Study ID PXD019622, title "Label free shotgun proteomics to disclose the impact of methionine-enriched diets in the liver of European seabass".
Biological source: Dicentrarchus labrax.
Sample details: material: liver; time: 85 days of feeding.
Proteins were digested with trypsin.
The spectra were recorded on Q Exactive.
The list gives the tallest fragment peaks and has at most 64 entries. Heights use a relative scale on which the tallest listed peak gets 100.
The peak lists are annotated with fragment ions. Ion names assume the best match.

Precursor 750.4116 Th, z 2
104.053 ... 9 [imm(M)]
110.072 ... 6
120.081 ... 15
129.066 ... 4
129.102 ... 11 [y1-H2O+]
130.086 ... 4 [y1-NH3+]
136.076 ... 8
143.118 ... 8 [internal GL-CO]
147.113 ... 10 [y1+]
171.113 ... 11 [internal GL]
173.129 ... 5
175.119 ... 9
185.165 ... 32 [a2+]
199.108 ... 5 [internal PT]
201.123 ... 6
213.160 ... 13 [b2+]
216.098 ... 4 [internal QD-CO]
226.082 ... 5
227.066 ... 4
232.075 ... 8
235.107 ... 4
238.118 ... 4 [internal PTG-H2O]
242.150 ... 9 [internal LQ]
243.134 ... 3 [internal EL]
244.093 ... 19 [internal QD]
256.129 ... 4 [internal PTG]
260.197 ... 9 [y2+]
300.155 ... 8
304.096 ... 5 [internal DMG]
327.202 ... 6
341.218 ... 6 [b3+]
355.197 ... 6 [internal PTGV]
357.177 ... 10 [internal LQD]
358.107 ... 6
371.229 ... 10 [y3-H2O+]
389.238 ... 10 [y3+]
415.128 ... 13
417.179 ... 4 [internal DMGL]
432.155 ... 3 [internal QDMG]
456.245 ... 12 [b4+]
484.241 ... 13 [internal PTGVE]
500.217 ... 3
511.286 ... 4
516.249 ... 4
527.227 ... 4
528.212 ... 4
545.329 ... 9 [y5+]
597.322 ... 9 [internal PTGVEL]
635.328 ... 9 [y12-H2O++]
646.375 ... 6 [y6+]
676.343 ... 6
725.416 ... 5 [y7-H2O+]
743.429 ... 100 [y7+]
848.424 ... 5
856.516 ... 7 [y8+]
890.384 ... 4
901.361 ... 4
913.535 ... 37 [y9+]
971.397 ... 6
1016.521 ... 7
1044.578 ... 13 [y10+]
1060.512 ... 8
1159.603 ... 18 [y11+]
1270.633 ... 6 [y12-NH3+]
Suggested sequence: VLQDMGLPTGVELK, 99%
Formula: C66H114N16O21S
Precursor mass error: +1.4 ppm
Intensity explained: 73%
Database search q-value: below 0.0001
Source protein: Interleukin enhancer binding factor 3b (ilf3b, A0A8C4NQJ8)
Protein positions: 342-355
Species: Dicentrarchus labrax
Neutral mass: 1498.809 Da
Order not shown by the fragments: V1-L2, G10-V11